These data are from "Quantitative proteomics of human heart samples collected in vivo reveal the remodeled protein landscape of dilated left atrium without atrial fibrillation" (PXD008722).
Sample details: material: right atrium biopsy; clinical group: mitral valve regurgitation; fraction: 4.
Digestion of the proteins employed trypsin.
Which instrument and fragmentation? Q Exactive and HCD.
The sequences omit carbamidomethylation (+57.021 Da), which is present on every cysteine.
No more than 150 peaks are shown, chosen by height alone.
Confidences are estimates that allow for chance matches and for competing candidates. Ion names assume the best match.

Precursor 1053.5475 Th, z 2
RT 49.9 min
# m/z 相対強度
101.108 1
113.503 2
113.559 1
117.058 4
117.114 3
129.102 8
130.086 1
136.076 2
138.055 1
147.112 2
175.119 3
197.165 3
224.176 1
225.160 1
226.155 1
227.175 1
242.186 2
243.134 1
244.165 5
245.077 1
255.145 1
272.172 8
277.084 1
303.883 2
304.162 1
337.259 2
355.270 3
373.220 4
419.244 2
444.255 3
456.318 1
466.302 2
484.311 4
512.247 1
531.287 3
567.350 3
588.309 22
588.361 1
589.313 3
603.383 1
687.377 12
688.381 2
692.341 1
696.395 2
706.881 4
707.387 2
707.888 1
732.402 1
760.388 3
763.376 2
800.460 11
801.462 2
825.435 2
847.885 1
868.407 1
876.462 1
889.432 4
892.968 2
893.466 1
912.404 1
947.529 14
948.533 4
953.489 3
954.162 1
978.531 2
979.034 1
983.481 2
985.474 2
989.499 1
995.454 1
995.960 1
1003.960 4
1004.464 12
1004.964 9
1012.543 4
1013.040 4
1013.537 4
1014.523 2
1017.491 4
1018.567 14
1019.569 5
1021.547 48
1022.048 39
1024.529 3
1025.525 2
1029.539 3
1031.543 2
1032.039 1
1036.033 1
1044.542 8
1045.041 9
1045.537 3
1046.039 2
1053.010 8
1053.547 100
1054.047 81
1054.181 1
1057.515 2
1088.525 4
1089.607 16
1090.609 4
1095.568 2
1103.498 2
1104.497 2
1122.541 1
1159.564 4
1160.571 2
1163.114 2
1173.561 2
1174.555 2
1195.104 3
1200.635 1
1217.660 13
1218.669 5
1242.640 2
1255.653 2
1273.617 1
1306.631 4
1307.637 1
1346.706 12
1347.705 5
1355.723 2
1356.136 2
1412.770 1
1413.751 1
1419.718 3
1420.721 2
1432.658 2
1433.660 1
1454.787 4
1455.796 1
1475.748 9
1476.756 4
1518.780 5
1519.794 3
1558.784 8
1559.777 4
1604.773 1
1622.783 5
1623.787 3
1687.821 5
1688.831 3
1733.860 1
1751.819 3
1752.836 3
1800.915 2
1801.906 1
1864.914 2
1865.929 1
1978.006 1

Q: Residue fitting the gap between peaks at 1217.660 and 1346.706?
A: The gap comes to 129.046. The residue that fits is glutamate (E), residue mass 129.043.

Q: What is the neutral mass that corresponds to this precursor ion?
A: 2105.080 Da, the result of (m/z minus 1.00728) times 2.

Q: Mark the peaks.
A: 175.119 y1 | 272.172 y2 | 373.220 y3 | 444.255 y4 | 531.287 y5 | 588.309 y6 | 687.377 y7 | 800.460 y8 | 947.529 y9 | 1018.567 y10 | 1089.607 y11 | 1217.660 y12 | 1346.706 y13 | 1475.748 y14 | 1622.783 y15 | 1751.819 y16 | 1864.914 y17 | 1978.006 y18 | 989.499 y18++ | 242.186 b2 | 355.270 b3 | 484.311 b4 | 760.388 b6 | 889.432 b7 | 1017.491 b8 | 1088.525 b9 | 1159.564 b10 | 1306.631 b11 | 1419.718 b12 | 1518.780 b13 | 1733.860 b16 | 255.145 y2-NH3 | 1200.635 y12-NH3 | 1604.773 y15-H2O | 1687.821 y16-CH4SO | 1800.915 y17-CH4SO | 224.176 b2-H2O | 225.160 b2-NH3 | 337.259 b3-H2O | 466.302 b4-H2O | 567.350 b5-CH4SO | 696.395 b6-CH4SO | 825.435 b7-CH4SO | 953.489 b8-CH4SO | 1024.529 b9-CH4SO | 1095.568 b10-CH4SO | 1242.640 b11-CH4SO | 1355.723 b12-CH4SO | 1454.787 b13-CH4SO | 1558.784 b14-NH3 | 101.108 a1 | 456.318 a4 | 1021.547 p-CH4SO++ | 1044.542 p-H2O++ | 1053.547 p++ | 227.175 internal-LL | 243.134 internal-LE | 277.084 internal-EM(ox) | 589.313 y6 iso1 | 688.381 y7 iso1 | 801.462 y8 iso1 | 948.533 y9 iso1 | 1019.569 y10 iso1 | 1022.048 p-CH4SO++ iso1 | 1025.525 b9-CH4SO iso1 | 1045.041 p-H2O++ iso1 | 1045.537 p-H2O++ iso2 | 1046.039 p-H2O++ iso3 | 1054.047 p++ iso1 | 1090.609 y11 iso1 | 1160.571 b10 iso1 | 1218.669 y12 iso1 | 1307.637 b11 iso1 | 1347.705 y13 iso1 | 1420.721 b12 iso1 | 1455.796 b13-CH4SO iso1 | 1476.756 y14 iso1 | 1519.794 b13 iso1 | 1559.777 b14-NH3 iso1 | 1623.787 y15 iso1 | 1688.831 y16-CH4SO iso1 | 1752.836 y16 iso1 | 1801.906 y17-CH4SO iso1 | 1865.929 y17 iso1

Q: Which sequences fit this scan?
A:
1. KLLEM(ox)EEQAAFLVGSATPR - high